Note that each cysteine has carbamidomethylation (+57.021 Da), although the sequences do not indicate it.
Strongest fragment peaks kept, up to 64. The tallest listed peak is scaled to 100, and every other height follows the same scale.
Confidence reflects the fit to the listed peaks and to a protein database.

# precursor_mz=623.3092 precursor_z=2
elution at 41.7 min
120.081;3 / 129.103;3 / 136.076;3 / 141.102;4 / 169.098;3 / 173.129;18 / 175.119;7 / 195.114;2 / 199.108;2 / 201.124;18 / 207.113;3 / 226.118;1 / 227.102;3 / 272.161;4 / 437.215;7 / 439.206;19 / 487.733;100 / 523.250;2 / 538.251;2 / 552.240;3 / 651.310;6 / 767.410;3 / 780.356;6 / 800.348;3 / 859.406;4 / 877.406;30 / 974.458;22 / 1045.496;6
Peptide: SLAPPEVDFDR
How sure: 0.99
Next best: none
PTMs: none
Calculated monoisotopic mass: 1244.6037 Da
Share of listed intensity explained: 93%
Protein match: UBX domain-containing protein 11 (UBXN11, Q5T124)
Organism: Homo sapiens
Precursor neutral mass: 1244.604 Da
Order not fixed by the main ion series: S1-L2, F9-D10
Fragment annotation: 487.733 -> y8++, 877.406 -> y7, 974.458 -> y8, 439.206 -> y7++, 201.124 -> b2, 173.129 -> a2, 175.119 -> y1, 437.215 -> y3, 651.310 -> y5, 780.356 -> y6, 1045.496 -> y9, 272.161 -> b3, 141.102 -> int. AP-CO, 169.098 -> int. AP, 227.102 -> int. PE, 552.240 -> y4, 120.081 -> immonium F, 523.250 -> y9++, 538.251 -> int. PPEVD, 199.108 -> int. PE-CO, 195.114 -> int. PP

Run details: The sample was taken from Homo sapiens. Fragmentation mode: HCD.